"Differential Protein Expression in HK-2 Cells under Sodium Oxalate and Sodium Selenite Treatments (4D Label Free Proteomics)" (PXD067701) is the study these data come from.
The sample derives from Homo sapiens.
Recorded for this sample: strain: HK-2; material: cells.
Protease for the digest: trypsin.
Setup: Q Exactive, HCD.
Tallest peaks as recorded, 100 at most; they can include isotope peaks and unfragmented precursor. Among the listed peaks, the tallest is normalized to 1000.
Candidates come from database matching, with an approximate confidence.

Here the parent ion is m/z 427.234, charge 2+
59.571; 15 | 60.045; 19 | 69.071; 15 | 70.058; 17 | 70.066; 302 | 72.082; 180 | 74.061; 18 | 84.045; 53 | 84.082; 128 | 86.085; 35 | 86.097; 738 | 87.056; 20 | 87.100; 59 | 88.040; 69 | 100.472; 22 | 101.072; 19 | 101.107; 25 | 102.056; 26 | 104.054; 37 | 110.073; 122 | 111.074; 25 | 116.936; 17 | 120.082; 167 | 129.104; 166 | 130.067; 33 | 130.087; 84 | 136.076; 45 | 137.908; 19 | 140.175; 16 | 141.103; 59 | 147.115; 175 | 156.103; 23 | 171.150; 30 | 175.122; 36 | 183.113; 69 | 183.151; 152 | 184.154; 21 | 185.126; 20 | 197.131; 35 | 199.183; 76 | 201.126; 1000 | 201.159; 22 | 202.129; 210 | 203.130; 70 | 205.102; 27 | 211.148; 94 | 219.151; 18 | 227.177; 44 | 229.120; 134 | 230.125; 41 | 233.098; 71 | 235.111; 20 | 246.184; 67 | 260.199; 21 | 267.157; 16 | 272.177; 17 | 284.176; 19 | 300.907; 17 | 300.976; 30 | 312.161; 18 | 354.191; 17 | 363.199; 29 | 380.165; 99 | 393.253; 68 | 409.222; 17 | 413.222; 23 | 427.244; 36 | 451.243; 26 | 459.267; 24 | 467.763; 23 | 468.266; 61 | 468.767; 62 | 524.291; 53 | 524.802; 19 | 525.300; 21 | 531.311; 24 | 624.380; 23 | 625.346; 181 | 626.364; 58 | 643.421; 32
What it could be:
1. DLTMFVK	confident
Mods: none
Elemental formula: C39H64N8O11S
Matched intensity: 64%
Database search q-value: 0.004
From protein: Prolyl 3-hydroxylase 2 (P3H2, Q8IVL5)
Protein positions: 367-373
Precursor neutral mass: 852.453 Da
Specificity: one end was not made by the enzyme
Peak assignments: imm V 72.08, imm T 74.06, imm K-NH3 84.08, imm L/I 86.10, imm L/I M+1 87.10, a1 88.04, imm K 101.11, imm M 104.05, imm F 120.08, y1-H2O 129.10, y1-NH3 130.09, y1 147.12, a2 201.13, a2 M+1 202.13, a2 M+2 203.13, internal TM-CO 205.10, b2 229.12, b2 M+1 230.13, internal TM 233.10, y2 246.18, b3-H2O 312.16, internal TMF 380.17, y3 393.25, y4 524.29, y5 625.35